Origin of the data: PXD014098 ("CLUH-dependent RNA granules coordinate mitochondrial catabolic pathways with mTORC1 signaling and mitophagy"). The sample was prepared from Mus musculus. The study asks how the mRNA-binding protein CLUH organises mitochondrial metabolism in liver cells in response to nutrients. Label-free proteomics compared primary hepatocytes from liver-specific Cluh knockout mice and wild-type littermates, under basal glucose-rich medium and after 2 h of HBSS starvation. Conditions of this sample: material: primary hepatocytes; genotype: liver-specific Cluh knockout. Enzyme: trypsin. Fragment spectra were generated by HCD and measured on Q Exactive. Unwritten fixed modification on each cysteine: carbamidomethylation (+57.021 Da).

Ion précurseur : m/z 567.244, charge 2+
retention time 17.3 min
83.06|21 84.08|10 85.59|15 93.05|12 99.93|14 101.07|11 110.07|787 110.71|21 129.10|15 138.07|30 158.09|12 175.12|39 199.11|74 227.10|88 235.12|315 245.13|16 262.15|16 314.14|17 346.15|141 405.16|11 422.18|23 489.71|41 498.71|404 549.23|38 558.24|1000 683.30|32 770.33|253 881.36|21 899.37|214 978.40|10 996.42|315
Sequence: HPESNFCSR
How sure: 99%
Formula: C46H68N16O16S
Calculated monoisotopic mass: 1132.4720 Da
Bonds covered: 7 of 8
From protein: Alcohol dehydrogenase 1 (Adh1, P00329)
Protein positions: 106-114
Labelled peaks:
110.07 → imm(H)
158.09 → y1-NH3
175.12 → y1
199.11 → PE-CO internal
227.10 → PE internal
235.12 → b2
245.13 → y2-NH3
262.15 → y2
314.14 → PES internal
346.15 → b3-H2O
405.16 → y3-NH3
422.18 → y3
489.71 → y8-H2O++
498.71 → y8++
558.24 → precursor-H2O++
683.30 → y5
770.33 → y6
881.36 → y7-H2O
899.37 → y7
996.42 → y8